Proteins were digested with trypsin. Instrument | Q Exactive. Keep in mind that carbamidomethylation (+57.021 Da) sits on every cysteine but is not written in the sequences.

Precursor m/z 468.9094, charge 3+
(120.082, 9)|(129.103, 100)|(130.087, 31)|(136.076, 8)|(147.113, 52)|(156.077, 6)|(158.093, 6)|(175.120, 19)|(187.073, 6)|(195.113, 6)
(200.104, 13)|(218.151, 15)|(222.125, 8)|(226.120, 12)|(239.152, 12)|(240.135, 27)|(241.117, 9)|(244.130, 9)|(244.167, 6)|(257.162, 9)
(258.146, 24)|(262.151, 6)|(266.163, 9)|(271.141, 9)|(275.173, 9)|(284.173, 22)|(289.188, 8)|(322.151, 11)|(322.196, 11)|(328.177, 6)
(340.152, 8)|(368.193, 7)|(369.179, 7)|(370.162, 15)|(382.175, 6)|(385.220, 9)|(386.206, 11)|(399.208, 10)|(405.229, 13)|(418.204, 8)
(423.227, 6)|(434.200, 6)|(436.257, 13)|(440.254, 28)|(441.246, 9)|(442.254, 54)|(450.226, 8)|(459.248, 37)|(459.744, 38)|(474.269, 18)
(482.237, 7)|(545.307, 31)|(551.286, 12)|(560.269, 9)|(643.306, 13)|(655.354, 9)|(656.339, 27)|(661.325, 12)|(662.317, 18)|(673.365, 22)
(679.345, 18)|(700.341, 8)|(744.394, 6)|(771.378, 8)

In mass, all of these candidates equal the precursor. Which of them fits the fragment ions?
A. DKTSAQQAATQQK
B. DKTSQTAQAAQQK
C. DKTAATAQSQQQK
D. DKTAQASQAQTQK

DKTSQTAQAAQQK (B).

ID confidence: 99%
Annotated peaks: 129.103 y1-H2O | 130.087 y1-NH3 | 147.113 y1 | 226.120 b2-H2O | 244.130 b2 | 257.162 y2-H2O | 258.146 y2-NH3 | 271.141 internal AQA | 275.173 y2 | 385.220 y3-H2O | 386.206 y3-NH3 | 423.227 y8++ | 474.269 y4 | 545.307 y5 | 560.269 b5 | 643.306 b6-H2O | 656.339 y6-NH3 | 661.325 b6 | 673.365 y6 | 744.394 y7